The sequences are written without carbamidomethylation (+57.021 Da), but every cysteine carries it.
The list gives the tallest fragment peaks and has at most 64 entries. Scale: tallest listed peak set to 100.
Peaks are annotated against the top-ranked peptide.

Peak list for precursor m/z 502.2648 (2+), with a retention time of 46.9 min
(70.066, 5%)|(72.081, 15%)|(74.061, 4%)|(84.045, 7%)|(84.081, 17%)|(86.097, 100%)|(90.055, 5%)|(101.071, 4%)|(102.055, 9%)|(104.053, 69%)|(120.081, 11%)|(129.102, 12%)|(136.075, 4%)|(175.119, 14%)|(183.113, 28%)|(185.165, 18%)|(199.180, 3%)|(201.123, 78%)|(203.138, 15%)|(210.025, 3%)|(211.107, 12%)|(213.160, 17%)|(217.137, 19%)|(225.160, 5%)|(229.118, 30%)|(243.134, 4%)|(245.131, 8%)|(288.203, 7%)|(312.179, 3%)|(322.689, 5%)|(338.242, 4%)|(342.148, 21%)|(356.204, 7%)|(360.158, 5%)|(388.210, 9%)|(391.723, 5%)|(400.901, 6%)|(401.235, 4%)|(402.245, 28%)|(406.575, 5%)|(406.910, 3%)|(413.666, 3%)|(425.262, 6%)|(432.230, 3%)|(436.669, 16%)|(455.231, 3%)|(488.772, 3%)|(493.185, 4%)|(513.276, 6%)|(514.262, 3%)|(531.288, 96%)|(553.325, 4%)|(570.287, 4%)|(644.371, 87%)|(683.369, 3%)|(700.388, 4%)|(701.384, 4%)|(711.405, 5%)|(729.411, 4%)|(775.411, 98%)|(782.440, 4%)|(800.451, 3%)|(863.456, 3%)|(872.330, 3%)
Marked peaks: {"imm. V": 72.081, "imm. E-H2O": 84.045, "imm. L/I": 86.097, "a1": 102.055, "imm. M": 104.053, "y1": 175.119, "a2": 201.123, "b2-H2O": 211.107, "internal ML-CO": 217.137, "b2": 229.118, "internal LE": 243.134, "internal ML": 245.131, "y2": 288.203, "y5^2+": 322.689, "b3-H2O": 342.148, "b3": 360.158, "y6^2+": 388.210, "y3": 402.245, "b4-H2O": 455.231, "y4-H2O": 513.276, "y4-NH3": 514.262, "y4": 531.288, "y5": 644.371, "y6": 775.411}
Interpretation: EVMLENLR
P(correct): 99%
Modifications: none; Formula: C42H74N12O14S; Calculated mass: 1002.5168 Da; Error: -1.8 ppm; Cleavages seen: 6 of 7; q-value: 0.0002; Stretches of unproven order: E1-V2

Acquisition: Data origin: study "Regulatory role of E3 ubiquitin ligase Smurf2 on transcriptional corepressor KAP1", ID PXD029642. Species sampled: Homo sapiens. Experimental condition: strain: HEK293T; material: cells; genotype: FLAG-KAP1 overexpression. Protease: trypsin. Instrument used: Q Exactive. Fragmentation used: HCD.